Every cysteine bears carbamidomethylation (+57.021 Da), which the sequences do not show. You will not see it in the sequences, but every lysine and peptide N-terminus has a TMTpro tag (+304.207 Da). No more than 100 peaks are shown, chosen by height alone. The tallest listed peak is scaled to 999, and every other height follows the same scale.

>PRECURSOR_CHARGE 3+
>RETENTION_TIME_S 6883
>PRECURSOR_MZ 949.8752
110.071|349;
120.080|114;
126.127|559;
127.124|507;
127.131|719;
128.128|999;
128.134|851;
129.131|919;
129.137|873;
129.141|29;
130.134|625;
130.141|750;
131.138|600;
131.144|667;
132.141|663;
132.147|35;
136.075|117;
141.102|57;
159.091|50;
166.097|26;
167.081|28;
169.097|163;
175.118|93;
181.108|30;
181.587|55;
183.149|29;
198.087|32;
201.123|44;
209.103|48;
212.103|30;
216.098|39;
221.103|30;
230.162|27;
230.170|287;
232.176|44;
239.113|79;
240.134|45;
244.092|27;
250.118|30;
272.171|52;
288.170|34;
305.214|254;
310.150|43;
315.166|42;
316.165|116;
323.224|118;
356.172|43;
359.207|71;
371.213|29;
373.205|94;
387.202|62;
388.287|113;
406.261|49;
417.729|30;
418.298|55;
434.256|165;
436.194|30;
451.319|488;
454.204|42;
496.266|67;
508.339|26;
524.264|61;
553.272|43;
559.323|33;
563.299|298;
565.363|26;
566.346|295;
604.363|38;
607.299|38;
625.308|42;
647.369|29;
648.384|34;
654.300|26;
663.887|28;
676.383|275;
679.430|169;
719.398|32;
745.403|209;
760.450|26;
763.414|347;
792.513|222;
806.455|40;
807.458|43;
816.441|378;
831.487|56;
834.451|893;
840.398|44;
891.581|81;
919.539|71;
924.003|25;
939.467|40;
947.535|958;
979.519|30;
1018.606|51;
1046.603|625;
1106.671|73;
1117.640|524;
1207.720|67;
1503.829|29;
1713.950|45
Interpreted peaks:
y1 +K: 451.319
y2 +D: 566.346
y3 +I: 679.430
y4 +L: 792.513
y5 +V: 891.581
y7 +SQ: 1106.671
y8 +T: 1207.720
y8 2+: 604.363
b1 +E: 434.256
b2 +E: 563.299
b3 +L: 676.383
b4 +S: 763.414
b5 +A: 834.451
b6 +L: 947.535
b7 +V: 1046.603
b8 +A: 1117.640
b12: 1503.829
y9-H2O 2+: 663.887
y13-NH3: 1713.950
b4-H2O: 745.403
b5-H2O: 816.441
a1: 406.261
a3: 648.384
a5: 806.455
a6: 919.539
a7: 1018.606
int. AP-CO: 141.102
int. AP: 169.097
int. AH-CO: 181.108
int. SQ-H2O: 198.087
int. LS: 201.123
int. AH: 209.103
int. SQ: 216.098
int. HT-H2O: 221.103
int. HT: 239.113
int. APA: 240.134
int. AHT: 310.150
int. SQV: 315.166
int. PAF: 316.165
int. FAH: 356.172
int. APAF: 387.202
int. HTSQ: 454.204
int. PAFAH: 524.264
int. PAFAHT: 625.308
imm. H: 110.071
imm. F: 120.080
tag ion: 305.214
reporter ion: 126.127
reporter ion: 127.124
reporter ion: 127.131
reporter ion: 128.128
reporter ion: 128.134
reporter ion: 129.131
reporter ion: 129.137
reporter ion: 129.141
reporter ion: 130.134
reporter ion: 130.141
reporter ion: 131.138
reporter ion: 131.144
reporter ion: 132.141
reporter ion: 132.147
Peptide candidates:
* EELSALVAPAFAHTSQVLIDK (confident, 99%)
Modifications: only the fixed ones
Monoisotopic mass: 2846.6039 Da
Error: -0.0 ppm
Explained intensity: 89%
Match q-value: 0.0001
Protein: Multifunctional protein CAD (Cad, B2RQC6)
Protein positions: 572-592
Protein's organism: Mus musculus
Stretches of unproven order: P9-A12, S15-Q16

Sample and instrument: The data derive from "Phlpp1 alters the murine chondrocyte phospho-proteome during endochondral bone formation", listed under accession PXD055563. This one is from Mus musculus. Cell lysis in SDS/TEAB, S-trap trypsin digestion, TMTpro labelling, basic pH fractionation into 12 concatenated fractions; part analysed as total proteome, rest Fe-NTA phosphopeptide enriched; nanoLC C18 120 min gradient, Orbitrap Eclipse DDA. Experimental condition: material: chondrocytes; extract: total protein (unenriched); fraction: 12. enzyme=trypsin.